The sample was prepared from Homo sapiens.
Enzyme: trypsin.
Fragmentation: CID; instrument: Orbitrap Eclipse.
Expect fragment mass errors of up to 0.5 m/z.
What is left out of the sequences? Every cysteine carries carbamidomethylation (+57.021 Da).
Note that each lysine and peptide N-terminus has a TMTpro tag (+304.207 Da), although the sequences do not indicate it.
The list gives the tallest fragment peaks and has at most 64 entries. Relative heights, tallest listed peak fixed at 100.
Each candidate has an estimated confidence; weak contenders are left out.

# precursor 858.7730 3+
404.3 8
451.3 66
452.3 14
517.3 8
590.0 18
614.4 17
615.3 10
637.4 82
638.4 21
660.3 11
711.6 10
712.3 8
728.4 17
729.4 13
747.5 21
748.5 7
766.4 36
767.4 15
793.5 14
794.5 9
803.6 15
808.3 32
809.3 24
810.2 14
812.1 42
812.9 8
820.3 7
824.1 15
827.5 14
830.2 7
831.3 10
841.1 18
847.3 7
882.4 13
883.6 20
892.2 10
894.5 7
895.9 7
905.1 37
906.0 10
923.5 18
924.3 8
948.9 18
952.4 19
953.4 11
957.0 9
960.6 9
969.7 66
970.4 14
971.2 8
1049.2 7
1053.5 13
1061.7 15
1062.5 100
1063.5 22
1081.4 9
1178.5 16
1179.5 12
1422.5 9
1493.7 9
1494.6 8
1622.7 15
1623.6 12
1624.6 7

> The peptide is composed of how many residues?
It has 16 residues.

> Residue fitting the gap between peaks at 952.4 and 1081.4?
Observed 129.0, residue mass 129.0, matched to glutamate (E).

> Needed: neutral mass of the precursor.
It is 2573.297 Da, since (m/z − 1.00728) × 3 gives that value.

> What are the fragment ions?
404.3 [b1], 451.3 [y1], 452.3 [y1+i], 517.3 [b2], 590.0 [b8²⁺], 637.4 [y2], 638.4 [y2+i], 712.3 [b10²⁺], 747.5 [b11²⁺], 766.4 [y3], 767.4 [y3+i], 793.5 [b4], 794.5 [b4+i], 812.1 [b12²⁺ or y10²⁺], 841.1 [y11²⁺], 882.4 [y12-H2O²⁺], 894.5 [b5], 895.9 [b13-H2O²⁺], 905.1 [b13²⁺], 952.4 [y4], 953.4 [y4+i], 960.6 [b14-H2O²⁺], 969.7 [b14²⁺], 1053.5 [b15-H2O²⁺], 1062.5 [b15²⁺], 1081.4 [y5], 1178.5 [b8], 1179.5 [b8+i], 1422.5 [b10], 1493.7 [b11], 1494.6 [b11+i], 1622.7 [b12], 1623.6 [b12+i]

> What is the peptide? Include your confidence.
* VLEM[Oxidation]TGNIDEAEWEWK (confidence 0.99)

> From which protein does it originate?
Cholinesterase (BCHE, P06276), residues 557 to 572.

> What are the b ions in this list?
b1, b2, b4, b5, b8, b10, b11, b12, b13, b14 and b15.

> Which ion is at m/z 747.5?
The ion b11²⁺ accounts for m/z 747.5: the first 11 residues (VLEMTGNIDEA), charge 2+.